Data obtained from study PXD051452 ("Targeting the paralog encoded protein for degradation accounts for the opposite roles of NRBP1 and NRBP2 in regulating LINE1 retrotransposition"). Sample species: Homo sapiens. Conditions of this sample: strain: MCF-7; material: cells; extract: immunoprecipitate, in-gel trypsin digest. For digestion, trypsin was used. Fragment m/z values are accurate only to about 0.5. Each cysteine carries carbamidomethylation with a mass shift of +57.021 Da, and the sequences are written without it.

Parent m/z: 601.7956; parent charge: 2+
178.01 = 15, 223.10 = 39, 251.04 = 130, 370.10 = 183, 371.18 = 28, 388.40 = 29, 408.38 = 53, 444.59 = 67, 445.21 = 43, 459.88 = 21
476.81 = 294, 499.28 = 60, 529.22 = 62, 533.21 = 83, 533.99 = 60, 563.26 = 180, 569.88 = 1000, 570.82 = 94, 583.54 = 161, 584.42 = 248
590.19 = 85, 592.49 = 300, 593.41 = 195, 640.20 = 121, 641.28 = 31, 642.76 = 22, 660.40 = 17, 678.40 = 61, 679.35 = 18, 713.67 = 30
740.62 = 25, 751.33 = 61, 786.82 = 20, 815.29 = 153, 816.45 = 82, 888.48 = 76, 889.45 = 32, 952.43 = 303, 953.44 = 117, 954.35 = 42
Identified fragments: 563.26 (y5) | 678.40 (y6 +D) | 815.29 (y7 +H) | 408.38 (y7++) | 952.43 (y8 +H) | 476.81 (y8++) | 533.21 (y9++ +L) | 251.04 (b2 +HL) | 640.20 (b5 +HHD) | 370.10 (b3-H2O) | 223.10 (a2) | 592.49 (prec-H2O++) | 641.28 (b5 isotope) | 679.35 (y6 isotope) | 816.45 (y7 isotope) | 953.44 (y8 isotope)
Hits: {"HLHHDAGIM(+15.99)R": 0.99}
Modifications: oxidation on M9; Precursor mass error: -0.7 ppm; Share of listed intensity explained: 46%; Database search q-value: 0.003; Protein: Golgin subfamily B member 1 (GOLGB1, Q14789); Precursor neutral mass: 1201.577 Da; Order not fixed by the main ion series: A6-R10